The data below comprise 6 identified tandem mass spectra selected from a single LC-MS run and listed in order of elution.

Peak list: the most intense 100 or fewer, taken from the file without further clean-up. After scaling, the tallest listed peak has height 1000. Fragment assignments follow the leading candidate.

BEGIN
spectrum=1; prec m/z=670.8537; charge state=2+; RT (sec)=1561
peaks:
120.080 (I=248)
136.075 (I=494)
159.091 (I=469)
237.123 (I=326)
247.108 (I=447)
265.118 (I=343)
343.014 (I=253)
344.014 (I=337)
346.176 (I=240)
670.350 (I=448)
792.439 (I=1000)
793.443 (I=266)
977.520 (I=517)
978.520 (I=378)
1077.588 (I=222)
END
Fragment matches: 792.44 [y6], 977.52 [y8 +GQ], 265.12 [b2 +YT], 247.11 [b2-H2O], 346.18 [b3-H2O], 237.12 [a2], 120.08 [imm F], 136.08 [imm Y], 793.44 [y6 iso1], 978.52 [y8 iso1]
Candidates: {"YTVGQPFIYPR": "90%"}
Monoisotopic mass: 1339.6925 Da | Precursor mass error: +0.3 ppm | Intensity explained: 71% | Precursor neutral mass: 1339.693 Da | Order taken from the database: Y1-T2, G4-Q5, P6-R11

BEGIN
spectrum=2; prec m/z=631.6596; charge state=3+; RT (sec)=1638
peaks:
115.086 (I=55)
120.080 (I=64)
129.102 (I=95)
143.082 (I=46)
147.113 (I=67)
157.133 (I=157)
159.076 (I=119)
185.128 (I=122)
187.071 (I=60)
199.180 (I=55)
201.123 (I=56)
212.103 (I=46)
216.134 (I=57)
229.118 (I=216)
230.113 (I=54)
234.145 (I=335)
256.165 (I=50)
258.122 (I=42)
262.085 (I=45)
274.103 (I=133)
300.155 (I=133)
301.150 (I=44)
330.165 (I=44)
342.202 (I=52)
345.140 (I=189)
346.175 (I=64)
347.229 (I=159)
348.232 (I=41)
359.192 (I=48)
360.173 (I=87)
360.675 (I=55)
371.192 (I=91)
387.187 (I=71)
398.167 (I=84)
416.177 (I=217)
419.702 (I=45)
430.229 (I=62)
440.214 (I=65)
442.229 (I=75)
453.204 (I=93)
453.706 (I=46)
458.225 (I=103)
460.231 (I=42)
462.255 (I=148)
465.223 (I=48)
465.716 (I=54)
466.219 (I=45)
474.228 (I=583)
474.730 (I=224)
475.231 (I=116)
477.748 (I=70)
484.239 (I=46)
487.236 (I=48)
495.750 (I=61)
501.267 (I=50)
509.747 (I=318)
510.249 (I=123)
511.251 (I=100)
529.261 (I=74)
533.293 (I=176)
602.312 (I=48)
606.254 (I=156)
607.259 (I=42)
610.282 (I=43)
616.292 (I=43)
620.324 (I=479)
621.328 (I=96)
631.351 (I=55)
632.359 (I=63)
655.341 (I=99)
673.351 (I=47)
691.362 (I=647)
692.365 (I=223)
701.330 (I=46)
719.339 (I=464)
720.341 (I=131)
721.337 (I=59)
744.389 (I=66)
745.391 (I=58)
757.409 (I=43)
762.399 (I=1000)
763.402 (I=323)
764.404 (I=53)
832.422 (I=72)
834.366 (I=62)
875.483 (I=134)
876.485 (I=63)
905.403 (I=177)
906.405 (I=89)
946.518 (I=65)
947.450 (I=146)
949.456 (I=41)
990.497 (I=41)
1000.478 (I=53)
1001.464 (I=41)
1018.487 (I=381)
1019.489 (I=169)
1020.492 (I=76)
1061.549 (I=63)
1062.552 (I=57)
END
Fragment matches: 147.11 [y1 +K], 234.15 [y2 +S], 347.23 [y3 +I], 462.26 [y4 +D], 533.29 [y5 +A], 620.32 [y6 +S], 691.36 [y7 +A], 762.40 [y8 +A], 875.48 [y9 +I], 946.52 [y10 +A], 1061.55 [y11 +D], 262.09 [b2 +M[+15.9949]N], 606.25 [b5 +KSE], 719.34 [b6 +L], 360.17 [b6 2+], 832.42 [b7 +I], 947.45 [b8 +D], 474.23 [b8 2+], 1018.49 [b9 +A], 509.75 [b9 2+], 129.10 [y1-H2O], 216.13 [y2-H2O], 602.31 [y6-H2O], 673.35 [y7-H2O], 744.39 [y8-H2O], 655.34 [b6-CH4SO], 701.33 [b6-H2O], 465.22 [b8-H2O 2+], 465.72 [b8-NH3 2+], 1000.48 [b9-H2O], 1001.46 [b9-NH3], 990.50 [a9], 115.09 [AA-CO internal], 143.08 [AA internal], 157.13 [AI-CO internal], 159.08 [AS internal], 185.13 [AI internal], 187.07 [DA internal], 201.12 [IS internal], 212.10 [AAS-H2O internal], 229.12 [ID internal], 230.11 [AAS internal], 256.17 [AIA internal], 274.10 [SAD internal], 300.16 [IDA internal], 301.15 [AASA internal], 330.17 [SEL internal], 342.20 [LID internal], 345.14 [ASAD internal], 371.19 [DAIA internal], 387.19 [SADI internal], 348.23 [y3 iso1], 360.68 [b6 2+ iso1], 466.22 [b8-NH3 2+ iso1], 474.73 [b8 2+ iso1], 475.23 [b8 2+ iso2], 510.25 [b9 2+ iso1], 607.26 [b5 iso1], 621.33 [y6 iso1], 692.37 [y7 iso1], 720.34 [b6 iso1], 745.39 [y8-H2O iso1], 763.40 [y8 iso1], 764.40 [y8 iso2], 876.49 [y9 iso1], 1019.49 [b9 iso1], 1020.49 [b9 iso2], 1062.55 [y11 iso1]
Candidates: {"M[+15.9949]NKSELIDAIAASADISK": "99%"}
Monoisotopic mass: 1891.9561 Da | Precursor mass error: +0.5 ppm | Intensity explained: 82% | Precursor neutral mass: 1891.957 Da | Order taken from the database: M1-N2, K3-E5

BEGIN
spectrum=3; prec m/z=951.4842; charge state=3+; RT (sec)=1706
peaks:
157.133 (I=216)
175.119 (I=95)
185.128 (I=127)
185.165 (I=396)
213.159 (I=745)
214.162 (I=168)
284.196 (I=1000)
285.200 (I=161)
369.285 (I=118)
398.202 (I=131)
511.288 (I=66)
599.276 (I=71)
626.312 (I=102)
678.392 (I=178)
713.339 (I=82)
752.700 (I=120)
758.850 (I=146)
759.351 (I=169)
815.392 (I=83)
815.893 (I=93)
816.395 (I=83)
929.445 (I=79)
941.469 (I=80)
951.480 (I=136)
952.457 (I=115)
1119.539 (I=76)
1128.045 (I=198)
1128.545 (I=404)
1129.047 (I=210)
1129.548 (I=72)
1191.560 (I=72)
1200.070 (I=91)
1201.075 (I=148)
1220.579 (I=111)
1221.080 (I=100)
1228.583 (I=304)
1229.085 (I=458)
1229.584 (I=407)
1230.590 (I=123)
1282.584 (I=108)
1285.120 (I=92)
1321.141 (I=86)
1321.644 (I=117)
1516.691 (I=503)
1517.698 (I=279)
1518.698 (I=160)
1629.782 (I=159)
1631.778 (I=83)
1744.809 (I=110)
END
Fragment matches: 175.12 [y1 +R], 678.39 [y5], 1282.58 [y11], 1516.69 [y13 +PH], 758.85 [y13 2+], 1629.78 [y14 +L], 815.39 [y14 2+], 1744.81 [y15 +D], 929.45 [y16 2+ +I], 1128.05 [y20 2+], 1200.07 [y22 2+ +GS], 1228.58 [y23 2+ +G], 1285.12 [y24 2+ +I], 213.16 [b2 +VI], 284.20 [b3 +A], 1119.54 [y20-NH3 2+], 1191.56 [y22-NH3 2+], 185.17 [a2], 951.48 [parent 3+], 157.13 [IA-CO internal], 185.13 [IA internal], 398.20 [PSNV internal], 511.29 [PSNVI internal], 626.31 [PSNVID internal], 214.16 [b2 iso1], 285.20 [b3 iso1], 759.35 [y13 2+ iso1], 815.89 [y14 2+ iso1], 816.40 [y14 2+ iso2], 1128.55 [y20 2+ iso1], 1129.05 [y20 2+ iso2], 1129.55 [y20 2+ iso3], 1229.09 [y23 2+ iso1], 1229.58 [y23 2+ iso2], 1517.70 [y13 iso1], 1518.70 [y13 iso2]
Candidates: {"VIAIGGSPSNVIDLPHGGTC[+57.0215]NDYILNR": "90%"}
Monoisotopic mass: 2851.4287 Da | Precursor mass error: +0.7 ppm | Intensity explained: 85% | Precursor neutral mass: 2851.431 Da | Order taken from the database: V1-I2, G6-S7, P8-V11, P15-H16, G17-D22, Y23-N26

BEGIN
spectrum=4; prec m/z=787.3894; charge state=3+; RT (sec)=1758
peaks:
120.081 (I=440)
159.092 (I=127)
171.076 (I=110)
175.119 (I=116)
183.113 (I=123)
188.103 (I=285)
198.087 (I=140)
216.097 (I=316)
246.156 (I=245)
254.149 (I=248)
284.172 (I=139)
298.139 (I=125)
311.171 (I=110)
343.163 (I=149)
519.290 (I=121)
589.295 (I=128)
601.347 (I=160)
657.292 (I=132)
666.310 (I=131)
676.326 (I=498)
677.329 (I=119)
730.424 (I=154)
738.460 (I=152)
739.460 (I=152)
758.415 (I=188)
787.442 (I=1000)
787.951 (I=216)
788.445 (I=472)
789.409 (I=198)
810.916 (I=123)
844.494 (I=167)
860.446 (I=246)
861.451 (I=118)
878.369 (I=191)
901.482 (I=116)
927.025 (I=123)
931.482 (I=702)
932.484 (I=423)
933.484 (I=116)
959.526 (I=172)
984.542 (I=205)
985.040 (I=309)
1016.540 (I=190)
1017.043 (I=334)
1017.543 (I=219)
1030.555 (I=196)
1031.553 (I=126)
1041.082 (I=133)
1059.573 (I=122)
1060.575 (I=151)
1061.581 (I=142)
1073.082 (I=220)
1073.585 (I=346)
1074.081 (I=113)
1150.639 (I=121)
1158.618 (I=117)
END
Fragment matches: 175.12 [y1 +R], 246.16 [y2 +A], 589.30 [y5 +VED], 676.33 [y6 +S], 789.41 [y7 +I], 860.45 [y8 +A], 931.48 [y9 +A], 1030.56 [y10 +V], 1158.62 [y11 +Q], 878.37 [b8], 183.11 [b2-H2O], 254.15 [b3-H2O], 159.09 [imm W], 677.33 [y6 iso1], 861.45 [y8 iso1], 932.48 [y9 iso1], 933.48 [y9 iso2], 1031.55 [y10 iso1]
Candidates: {"VTAWGSEM[+15.9949]PLNQVAAISVEDAR": "90%"}
Monoisotopic mass: 2359.1478 Da | Precursor mass error: -0.6 ppm | Intensity explained: 34% | Precursor neutral mass: 2359.146 Da | Order taken from the database: V1-M8, P9-N11, V18-D20

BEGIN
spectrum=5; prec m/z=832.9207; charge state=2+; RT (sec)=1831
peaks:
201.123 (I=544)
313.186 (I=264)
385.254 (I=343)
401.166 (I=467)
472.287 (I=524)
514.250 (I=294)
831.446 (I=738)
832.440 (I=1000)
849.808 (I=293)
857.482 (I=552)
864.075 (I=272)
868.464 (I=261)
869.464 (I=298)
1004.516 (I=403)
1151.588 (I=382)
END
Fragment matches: 385.25 [y3 +PIR], 472.29 [y4 +S], 857.48 [y8], 1004.52 [y9 +M[+15.9949]], 1151.59 [y10 +F], 401.17 [b4], 514.25 [b5 +L], 201.12 [a2]
Candidates: {"DIGDLFM[+15.9949]TNAVSPIR": "90%"}
Monoisotopic mass: 1663.8240 Da | Precursor mass error: +1.7 ppm | Intensity explained: 53% | Precursor neutral mass: 1663.827 Da | Order taken from the database: D1-D4, T8-V11, P13-R15

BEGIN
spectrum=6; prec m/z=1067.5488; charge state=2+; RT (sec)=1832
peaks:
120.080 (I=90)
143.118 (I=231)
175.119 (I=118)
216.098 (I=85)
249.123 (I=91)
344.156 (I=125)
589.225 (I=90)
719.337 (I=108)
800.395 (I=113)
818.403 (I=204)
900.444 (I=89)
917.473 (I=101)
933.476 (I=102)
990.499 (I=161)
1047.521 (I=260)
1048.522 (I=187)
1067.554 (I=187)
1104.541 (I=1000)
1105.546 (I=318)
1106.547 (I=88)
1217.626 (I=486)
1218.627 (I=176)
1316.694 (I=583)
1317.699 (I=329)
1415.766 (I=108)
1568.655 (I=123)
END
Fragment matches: 175.12 [y1 +R], 933.48 [y9], 990.50 [y10 +G], 1047.52 [y11 +G], 1104.54 [y12 +G], 1217.63 [y13 +I], 1316.69 [y14 +V], 1415.77 [y15 +V], 216.10 [b2 +SQ], 344.16 [b3 +Q], 719.34 [b6 +FDL], 818.40 [b7 +V], 917.47 [b8 +V], 589.23 [b5-NH3], 800.40 [b7-H2O], 900.44 [b8-NH3], 1067.55 [parent 2+], 120.08 [imm F], 1048.52 [y11 iso1], 1105.55 [y12 iso1], 1106.55 [y12 iso2], 1218.63 [y13 iso1], 1317.70 [y14 iso1]
Candidates: {"SQQFDLVVIGGGPGGYEAAIR": "99%"}
Monoisotopic mass: 2133.0855 Da | Precursor mass error: -1.1 ppm | Intensity explained: 92% | Precursor neutral mass: 2133.083 Da | Order taken from the database: S1-Q2, F4-L6, P13-I20

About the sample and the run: Conditions of this sample: material: biological traces on historical clothing; extract: SDS-PAGE single band, trypsin digest. Protein cleavage by trypsin. Spectrometer: Orbitrap Astral.